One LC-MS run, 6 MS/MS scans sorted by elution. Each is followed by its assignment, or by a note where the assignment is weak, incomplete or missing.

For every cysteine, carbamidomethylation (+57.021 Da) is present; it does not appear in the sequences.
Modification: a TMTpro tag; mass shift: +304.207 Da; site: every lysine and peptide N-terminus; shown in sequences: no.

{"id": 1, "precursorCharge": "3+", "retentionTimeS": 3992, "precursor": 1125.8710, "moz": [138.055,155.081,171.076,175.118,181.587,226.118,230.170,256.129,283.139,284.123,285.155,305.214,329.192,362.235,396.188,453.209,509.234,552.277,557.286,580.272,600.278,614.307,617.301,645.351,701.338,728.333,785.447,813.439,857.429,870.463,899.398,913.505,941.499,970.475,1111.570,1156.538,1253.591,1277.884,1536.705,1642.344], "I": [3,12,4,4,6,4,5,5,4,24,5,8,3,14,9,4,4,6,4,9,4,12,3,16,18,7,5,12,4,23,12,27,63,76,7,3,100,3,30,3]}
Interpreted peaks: 175.118 is y1 +R; 329.192 is y3 +GP; 557.286 is y5 +PM; 614.307 is y6 +G; 701.338 is y7 +S; 857.429 is y9 +GV; 970.475 is y10 +P(ox); 1156.538 is y12 +GE; 1253.591 is y13 +P; 1536.705 is y16 +PGE; 362.235 is b1 +G; 645.351 is b4 +P(ox)P(ox)G; 813.439 is b6 +PA; 870.463 is b7 +G; 941.499 is b8 +A; 1111.570 is b10 +P(ox)G; 785.447 is a6; 913.505 is a8; 155.081 is internal GP; 171.076 is internal P(ox)G; 226.118 is internal PQ; 283.139 is internal GPQ; 284.123 is internal P(ox)P(ox)G; 396.188 is internal P(ox)GPQ; 453.209 is internal P(ox)GPQG; 509.234 is internal P(ox)P(ox)GPAG; 600.278 is internal P(ox)GPQGF; 305.214 is whole tag
Putative peptide: GP(ox)P(ox)GPAGAP(ox)GPQGFQGNPGEPGEP(ox)GVSGPMGPR, moderate

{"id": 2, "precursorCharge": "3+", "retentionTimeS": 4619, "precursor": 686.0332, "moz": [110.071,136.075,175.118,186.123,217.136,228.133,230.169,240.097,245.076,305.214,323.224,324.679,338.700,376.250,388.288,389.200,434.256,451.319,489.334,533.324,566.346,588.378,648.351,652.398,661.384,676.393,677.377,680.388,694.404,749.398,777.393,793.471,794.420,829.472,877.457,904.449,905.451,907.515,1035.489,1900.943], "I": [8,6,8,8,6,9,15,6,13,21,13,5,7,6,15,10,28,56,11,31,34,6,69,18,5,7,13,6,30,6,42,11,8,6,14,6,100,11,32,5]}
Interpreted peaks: 451.319 is y1 +K; 566.346 is y2 +N(deam); 694.404 is y3 +Q; 793.471 is y4 +V; 907.515 is y5 +N; 434.256 is b1 +E; 533.324 is b2 +V; 648.351 is b3 +D; 777.393 is b4 +E; 905.451 is b5 +Q; 676.393 is y3-H2O; 677.377 is y3-NH3; 749.398 is a4; 877.457 is a5; 228.133 is internal LN; 245.076 is internal DE; 305.214 is whole tag
Putative peptide: EVDEQMLNVQN(deam)K, very strong

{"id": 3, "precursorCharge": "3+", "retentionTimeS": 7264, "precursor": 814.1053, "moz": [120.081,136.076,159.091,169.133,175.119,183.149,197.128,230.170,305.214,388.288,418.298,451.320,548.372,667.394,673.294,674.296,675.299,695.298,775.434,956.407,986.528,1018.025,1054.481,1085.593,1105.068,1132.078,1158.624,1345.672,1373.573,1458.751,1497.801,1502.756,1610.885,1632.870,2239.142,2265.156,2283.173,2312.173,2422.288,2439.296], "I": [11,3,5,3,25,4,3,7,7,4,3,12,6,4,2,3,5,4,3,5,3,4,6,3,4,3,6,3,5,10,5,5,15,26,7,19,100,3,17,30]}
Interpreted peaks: 175.119 is y1 +R; 1158.624 is y9; 1018.025 is y17++; 159.091 is immonium W; 305.214 is whole tag
Putative peptide: TSTVDLPIESQLLWQLDR, carrying a sodium ion in place of a proton (+21.982 Da) at an undetermined site, weak

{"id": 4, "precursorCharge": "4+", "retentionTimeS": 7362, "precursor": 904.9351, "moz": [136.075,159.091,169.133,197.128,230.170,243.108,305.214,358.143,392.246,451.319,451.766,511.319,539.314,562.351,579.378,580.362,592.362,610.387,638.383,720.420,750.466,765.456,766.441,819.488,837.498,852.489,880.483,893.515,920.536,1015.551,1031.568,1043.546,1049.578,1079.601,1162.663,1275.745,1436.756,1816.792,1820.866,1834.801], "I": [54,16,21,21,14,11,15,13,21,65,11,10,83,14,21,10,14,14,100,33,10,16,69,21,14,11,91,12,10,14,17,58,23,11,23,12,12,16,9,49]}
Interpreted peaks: 451.319 is y1 +K; 579.378 is y2 +Q; 765.456 is y3 +W; 893.515 is y5 +GA; 1079.601 is y6 +W; 1834.801 is y12; 392.246 is b1 +S; 539.314 is b2 +F; 638.383 is b3 +V; 766.441 is b4 +Q; 880.483 is b5 +N; 1043.546 is b6 +Y; 562.351 is y2-NH3; 1816.792 is y12-H2O; 511.319 is a2; 610.387 is a3; 852.489 is a5; 1015.551 is a6; 169.133 is internal PV-CO; 197.128 is internal PV; 243.108 is internal QN; 136.075 is immonium Y; 159.091 is immonium W; 305.214 is whole tag
Putative peptide: SFVQNYPVVSIEDPFDQDDWGAWQK + a calcium ion in place of two protons (+37.947 Da) (site open), strong

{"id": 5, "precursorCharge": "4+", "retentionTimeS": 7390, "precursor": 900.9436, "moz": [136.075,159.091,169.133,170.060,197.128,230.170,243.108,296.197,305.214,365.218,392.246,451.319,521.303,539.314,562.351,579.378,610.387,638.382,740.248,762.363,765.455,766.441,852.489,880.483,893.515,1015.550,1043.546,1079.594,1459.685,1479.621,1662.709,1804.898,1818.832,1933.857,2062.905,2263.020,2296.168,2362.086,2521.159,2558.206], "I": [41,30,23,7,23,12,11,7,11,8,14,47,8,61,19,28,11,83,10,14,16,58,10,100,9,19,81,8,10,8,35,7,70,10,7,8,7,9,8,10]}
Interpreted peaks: 451.319 is y1 +K; 579.378 is y2 +Q; 765.455 is y3 +W; 893.515 is y5 +GA; 1079.594 is y6 +W; 1459.685 is y9 +QDD(na); 1818.832 is y12 +PFD; 1933.857 is y13 +D; 2062.905 is y14 +E; 2263.020 is y16 +SI; 2362.086 is y17 +V; 2558.206 is y19 +PV; 392.246 is b1 +S; 539.314 is b2 +F; 638.382 is b3 +V; 766.441 is b4 +Q; 880.483 is b5 +N; 1043.546 is b6 +Y; 562.351 is y2-NH3; 521.303 is b2-H2O; 610.387 is a3; 852.489 is a5; 1015.550 is a6; 169.133 is internal PV-CO; 197.128 is internal PV; 243.108 is internal QN; 296.197 is internal PVV; 740.248 is internal PFDQDD(na); 136.075 is immonium Y; 159.091 is immonium W; 305.214 is whole tag
Putative peptide: SFVQNYPVVSIEDPFDQDDWGAWQK, carrying a sodium ion in place of a proton (+21.982 Da) at an undetermined site, strong

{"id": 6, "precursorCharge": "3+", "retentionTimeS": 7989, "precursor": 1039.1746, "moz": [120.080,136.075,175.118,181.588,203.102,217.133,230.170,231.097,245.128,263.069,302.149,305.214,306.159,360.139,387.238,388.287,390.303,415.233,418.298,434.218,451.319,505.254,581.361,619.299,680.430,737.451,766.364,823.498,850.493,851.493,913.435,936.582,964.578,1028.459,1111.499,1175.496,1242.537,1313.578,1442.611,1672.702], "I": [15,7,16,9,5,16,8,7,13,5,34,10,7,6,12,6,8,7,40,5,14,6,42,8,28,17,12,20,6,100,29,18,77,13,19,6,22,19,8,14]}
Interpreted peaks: 175.118 is y1 +R; 306.159 is y2 +M; 434.218 is y3 +Q; 505.254 is y4 +A; 619.299 is y5 +N; 766.364 is y6 +F; 913.435 is y7 +F; 1028.459 is y8 +D; 1175.496 is y9 +M(ox); 418.298 is b1 +L; 581.361 is b2 +Y; 680.430 is b3 +V; 737.451 is b4 +G; 851.493 is b5 +N; 964.578 is b6 +I; 1111.499 is y9-CH4SO; 1242.537 is y10-CH4SO; 1313.578 is y11-CH4SO; 1442.611 is y12-CH4SO; 1672.702 is y14-CH4SO; 390.303 is a1; 823.498 is a5; 936.582 is a6; 203.102 is internal TE-CO; 217.133 is internal PF-CO; 231.097 is internal TE; 245.128 is internal PF; 263.069 is internal M(ox)D; 302.149 is internal PFG; 360.139 is internal TEE; 415.233 is internal IPFG; 120.080 is immonium F; 136.075 is immonium Y; 305.214 is whole tag
Putative peptide: LYVGNIPFGITEEAMM(ox)DFFNAQMR selected as M+1, strong; or LYVGNIPFGITEEAM(ox)MDFFNAQMR selected as M+1, very weak
Too few site-determining ions to place the modification firmly.

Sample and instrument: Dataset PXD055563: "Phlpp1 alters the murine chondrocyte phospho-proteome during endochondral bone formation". The sample under study is from Mus musculus. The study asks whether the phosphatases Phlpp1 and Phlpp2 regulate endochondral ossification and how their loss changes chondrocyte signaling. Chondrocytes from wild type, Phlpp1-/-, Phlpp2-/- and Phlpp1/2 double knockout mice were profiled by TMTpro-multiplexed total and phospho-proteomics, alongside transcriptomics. Recorded for this sample: material: chondrocytes; extract: total protein (unenriched); fraction: 04. The protein sample was treated with trypsin for digestion. The spectra were recorded on Orbitrap Fusion Lumos.